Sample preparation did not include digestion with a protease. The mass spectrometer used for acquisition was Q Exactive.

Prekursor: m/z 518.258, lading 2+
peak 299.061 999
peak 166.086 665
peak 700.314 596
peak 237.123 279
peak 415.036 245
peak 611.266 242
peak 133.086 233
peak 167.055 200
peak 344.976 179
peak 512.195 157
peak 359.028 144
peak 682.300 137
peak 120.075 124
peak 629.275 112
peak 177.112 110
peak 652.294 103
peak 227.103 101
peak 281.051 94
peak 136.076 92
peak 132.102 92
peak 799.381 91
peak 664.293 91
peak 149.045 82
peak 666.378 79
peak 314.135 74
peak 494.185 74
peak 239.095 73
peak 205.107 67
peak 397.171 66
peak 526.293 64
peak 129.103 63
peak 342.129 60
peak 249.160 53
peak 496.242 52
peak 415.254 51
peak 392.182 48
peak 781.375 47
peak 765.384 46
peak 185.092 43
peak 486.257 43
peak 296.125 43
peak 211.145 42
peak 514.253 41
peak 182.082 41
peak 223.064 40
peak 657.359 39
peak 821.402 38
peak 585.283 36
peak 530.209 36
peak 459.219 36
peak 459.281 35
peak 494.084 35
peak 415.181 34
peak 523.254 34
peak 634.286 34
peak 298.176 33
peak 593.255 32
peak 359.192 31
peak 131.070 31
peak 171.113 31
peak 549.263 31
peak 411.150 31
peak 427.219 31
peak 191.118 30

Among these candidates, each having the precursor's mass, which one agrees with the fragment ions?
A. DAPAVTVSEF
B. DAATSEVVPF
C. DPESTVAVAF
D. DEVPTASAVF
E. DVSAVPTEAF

C
b and y ions that find a matching peak: 1 for A, 1 for B, 7 for C, 2 for D and 4 for E.

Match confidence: near certain
What each peak is:
166.086 y1+
700.314 b7+
237.123 y2+
611.266 b6-H2O+
512.195 b5-H2O+
682.300 b7-H2O+
629.275 b6+
799.381 b8+
314.135 a3+
342.129 b3+
781.375 b8-H2O+
185.092 a2+
514.253 internal PESTV
585.283 internal PESTVA
530.209 b5+
415.181 internal PEST
359.192 internal STVA
411.150 b4-H2O+